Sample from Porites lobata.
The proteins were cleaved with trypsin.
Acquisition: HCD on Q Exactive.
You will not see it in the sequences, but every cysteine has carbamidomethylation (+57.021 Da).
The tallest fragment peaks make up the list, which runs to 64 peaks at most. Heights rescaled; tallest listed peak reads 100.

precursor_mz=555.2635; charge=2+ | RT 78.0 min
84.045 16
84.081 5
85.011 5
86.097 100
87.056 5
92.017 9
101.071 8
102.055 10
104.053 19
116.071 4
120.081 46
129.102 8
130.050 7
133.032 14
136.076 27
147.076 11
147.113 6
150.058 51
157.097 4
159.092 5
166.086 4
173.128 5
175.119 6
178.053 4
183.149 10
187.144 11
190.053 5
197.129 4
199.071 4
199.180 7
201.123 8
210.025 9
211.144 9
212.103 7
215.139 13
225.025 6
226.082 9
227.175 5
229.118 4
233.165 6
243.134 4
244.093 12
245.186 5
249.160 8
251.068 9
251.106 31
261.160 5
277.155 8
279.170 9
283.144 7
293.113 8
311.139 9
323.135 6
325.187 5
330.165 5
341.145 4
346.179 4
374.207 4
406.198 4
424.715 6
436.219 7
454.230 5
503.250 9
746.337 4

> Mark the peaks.
150.058	y(1)
251.106	y(2)
244.093	b(2)
341.145	b(3)
454.230	b(4)
746.337	b(6)
346.179	y(3)-H2O
226.082	b(2)-H2O
323.135	b(3)-H2O
436.219	b(4)-H2O
102.055	a(1)
183.149	PL-CO internal
187.144	LT-CO internal
197.129	LT-H2O internal
211.144	PL internal
212.103	NP internal
215.139	LT internal
243.134	EL internal
249.160	LY-CO internal
277.155	LY internal
293.113	YE internal
325.187	NPL internal
374.207	PLY internal
406.198	LYE internal
503.250	PLYE internal
84.045	Imm-E-H2O
86.097	Imm-L/I
87.056	Imm-N
104.053	Imm-M
136.076	Imm-Y

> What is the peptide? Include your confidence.
- ENPLYELTM [99%]

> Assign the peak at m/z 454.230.
m/z 454.230 is b(4): the first 4 residues (ENPL), charge 1+.